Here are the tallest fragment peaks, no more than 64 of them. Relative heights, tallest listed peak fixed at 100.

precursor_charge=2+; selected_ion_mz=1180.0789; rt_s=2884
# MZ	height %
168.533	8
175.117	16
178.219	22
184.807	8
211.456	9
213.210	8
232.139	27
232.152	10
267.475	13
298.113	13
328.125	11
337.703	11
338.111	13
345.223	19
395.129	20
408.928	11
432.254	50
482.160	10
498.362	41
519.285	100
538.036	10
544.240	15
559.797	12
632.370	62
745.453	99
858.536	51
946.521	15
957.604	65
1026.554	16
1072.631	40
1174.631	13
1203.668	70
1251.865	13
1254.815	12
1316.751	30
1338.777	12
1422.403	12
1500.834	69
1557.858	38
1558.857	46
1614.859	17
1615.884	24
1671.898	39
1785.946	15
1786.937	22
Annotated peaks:
ion	m/z
y1	175.117
y2	232.139
y3	345.223
y4	432.254
y5	519.285
int. PSLMD	544.240
y6	632.370
y7	745.453
y8	858.536
y9	957.604
y10	1072.631
y11	1203.668
y12	1316.751
y14	1500.834
y15	1557.858
y15 iso1	1558.857
y17	1671.898
y18	1785.946
y18 iso1	1786.937
Peptide call: GGGGNSGSNGGGPSLMDVILLSSLGR, 99%
Backbone bonds with an ion: 16 of 25 | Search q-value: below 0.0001 | Observed mass: 2358.143 Da | Residues whose order the peaks leave open: G1-S8, P13-S14

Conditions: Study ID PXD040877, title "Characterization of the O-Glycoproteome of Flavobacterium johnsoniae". The analysed material came from Flavobacterium johnsoniae UW101. Sample details: strain: UW101; material: soluble fraction; extract: SDS-PAGE gel bands, trypsin digest. Proteins were proteolysed with trypsin. Source instrument: Orbitrap Fusion Lumos.